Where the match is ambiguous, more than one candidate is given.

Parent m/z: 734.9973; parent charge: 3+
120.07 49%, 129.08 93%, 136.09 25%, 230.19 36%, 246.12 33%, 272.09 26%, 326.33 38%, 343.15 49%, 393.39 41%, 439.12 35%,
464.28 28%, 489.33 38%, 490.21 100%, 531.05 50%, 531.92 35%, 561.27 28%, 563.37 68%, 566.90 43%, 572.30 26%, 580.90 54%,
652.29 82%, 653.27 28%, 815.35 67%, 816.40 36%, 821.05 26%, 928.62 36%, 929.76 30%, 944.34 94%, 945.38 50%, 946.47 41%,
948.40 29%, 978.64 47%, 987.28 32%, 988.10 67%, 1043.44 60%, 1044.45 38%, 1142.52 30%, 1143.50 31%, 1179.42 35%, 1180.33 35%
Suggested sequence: TKEEYGHSEVVEYYCNPR
Estimated confidence: almost certain
Molecular formula: C96H139N25O33S | Calculated mass: 2201.9688 Da | Precursor error: +0.6 ppm | Matched intensity: 44% | Cleavages seen: 9 of 17 | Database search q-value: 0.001 | Taxon: Homo sapiens | Measured neutral mass: 2201.970 Da | Stretches of unproven order: T1-K2, E3-Y5, G6-E9, C15-N16, P17-R18
Peak annotations:
120.07 49% = ?, 129.08 93% = ?, 136.09 25% = imm. Y, 230.19 36% = b2, 246.12 33% = ?, 272.09 26% = y2, 326.33 38% = b5++, 343.15 49% = ?, 393.39 41% = ?, 439.12 35% = ?,
464.28 28% = ?, 489.33 38% = y4, 490.21 100% = ?, 531.05 50% = b9++, 531.92 35% = ?, 561.27 28% = ?, 563.37 68% = ?, 566.90 43% = ?, 572.30 26% = ?, 580.90 54% = b10++,
652.29 82% = y5, 653.27 28% = y5 isotope, 815.35 67% = y6, 816.40 36% = y6 isotope, 821.05 26% = ?, 928.62 36% = ?, 929.76 30% = ?, 944.34 94% = y7, 945.38 50% = y7 isotope, 946.47 41% = ?,
948.40 29% = ?, 978.64 47% = ?, 987.28 32% = y16++, 988.10 67% = ?, 1043.44 60% = y8, 1044.45 38% = y8 isotope, 1142.52 30% = y9, 1143.50 31% = ?, 1179.42 35% = ?, 1180.33 35% = ?

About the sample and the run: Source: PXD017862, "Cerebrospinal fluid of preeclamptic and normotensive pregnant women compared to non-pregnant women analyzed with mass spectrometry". The specimen is from Homo sapiens. Sample conditions: material: cerebrospinal fluid; clinical group: non-pregnant. The proteins had been digested by trypsin. Instrument: Orbitrap Fusion Lumos; fragmentation: HCD. Fragment tolerance: 0.5 m/z.